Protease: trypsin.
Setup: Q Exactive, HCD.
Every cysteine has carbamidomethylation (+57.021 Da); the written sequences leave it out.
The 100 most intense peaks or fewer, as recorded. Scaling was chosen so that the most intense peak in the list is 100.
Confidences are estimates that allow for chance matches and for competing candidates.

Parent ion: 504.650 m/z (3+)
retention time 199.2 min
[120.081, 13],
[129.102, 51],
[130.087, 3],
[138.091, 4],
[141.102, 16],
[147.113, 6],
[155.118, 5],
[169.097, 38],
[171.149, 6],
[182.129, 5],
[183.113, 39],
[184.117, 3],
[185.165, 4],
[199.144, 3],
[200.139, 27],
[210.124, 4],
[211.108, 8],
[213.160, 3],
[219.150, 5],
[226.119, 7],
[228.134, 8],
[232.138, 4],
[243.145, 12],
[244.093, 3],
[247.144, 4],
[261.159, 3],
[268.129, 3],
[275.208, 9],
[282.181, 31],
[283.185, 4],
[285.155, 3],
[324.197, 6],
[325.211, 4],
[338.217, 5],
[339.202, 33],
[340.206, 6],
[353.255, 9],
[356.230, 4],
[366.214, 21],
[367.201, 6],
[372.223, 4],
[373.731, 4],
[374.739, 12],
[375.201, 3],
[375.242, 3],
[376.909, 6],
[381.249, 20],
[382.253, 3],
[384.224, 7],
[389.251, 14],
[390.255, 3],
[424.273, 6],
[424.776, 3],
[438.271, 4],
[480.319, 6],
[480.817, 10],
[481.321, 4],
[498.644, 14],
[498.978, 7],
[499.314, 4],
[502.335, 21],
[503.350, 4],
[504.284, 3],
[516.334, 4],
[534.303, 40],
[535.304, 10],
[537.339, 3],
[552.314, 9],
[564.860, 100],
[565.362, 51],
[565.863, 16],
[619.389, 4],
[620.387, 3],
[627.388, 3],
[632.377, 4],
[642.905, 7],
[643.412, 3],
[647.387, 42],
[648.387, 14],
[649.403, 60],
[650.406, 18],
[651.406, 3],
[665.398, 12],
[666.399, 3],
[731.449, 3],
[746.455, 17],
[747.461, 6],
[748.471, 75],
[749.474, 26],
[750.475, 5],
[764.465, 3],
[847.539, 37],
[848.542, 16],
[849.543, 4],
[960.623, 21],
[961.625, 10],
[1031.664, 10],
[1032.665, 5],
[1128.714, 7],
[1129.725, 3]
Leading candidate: QVGVPALVVFLNKK (prob. 99%)
Mods: none; Share of listed intensity explained: 87%; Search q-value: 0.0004; Measured neutral mass: 1510.928 Da; Stretches of unproven order: Q1-V2
What each peak is:
y1+	147.113
y2+	275.208
y3+	389.251
y4+	502.335
y5+	649.403
y6+	748.471
y6++	374.739
y7+	847.539
y7++	424.273
y8+	960.623
y8++	480.817
y9+	1031.664
y9++	516.334
y10+	1128.714
y10++	564.860
y12++	642.905
b2+	228.134
b3+	285.155
b4+	384.224
b6+	552.314
b7+	665.398
b8+	764.465
y1-H2O+	129.102
y1-NH3+	130.087
y3-NH3+	372.223
y5-NH3+	632.377
y6-NH3+	731.449
b2-H2O+	210.124
b2-NH3+	211.108
b3-NH3+	268.129
b4-H2O+	366.214
b4-NH3+	367.201
b6-H2O+	534.303
b7-H2O+	647.387
b8-H2O+	746.455
a2+	200.139
a4+	356.230
precursor-H2O+++	498.644
int PA-CO	141.102
int PA	169.097
int VV-CO	171.149
int LV-CO	185.165
int VV	199.144
int LV	213.160
int VF-CO	219.150
int NK	243.145
int VF	247.144
int FL	261.159
int PAL	282.181
int FLN	375.201
int VPAL	381.249
int PALVV	480.319
int PALVVF	627.388
imm. F	120.081
int PAL isotope	283.185
y6++ isotope	375.242
int VPAL isotope	382.253
y3+ isotope	390.255
y7++ isotope	424.776
y8++ isotope	481.321
precursor-H2O+++ isotope	498.978
precursor-H2O+++ 2nd isotope	499.314
b6-H2O+ isotope	535.304
y10++ isotope	565.362
y10++ 2nd isotope	565.863
y12++ isotope	643.412
b7-H2O+ isotope	648.387
y5+ isotope	650.406
y5+ 2nd isotope	651.406
b7+ isotope	666.399
b8-H2O+ isotope	747.461
y6+ isotope	749.474
y6+ 2nd isotope	750.475
y7+ isotope	848.542
y7+ 2nd isotope	849.543
y8+ isotope	961.625
y9+ isotope	1032.665
y10+ isotope	1129.725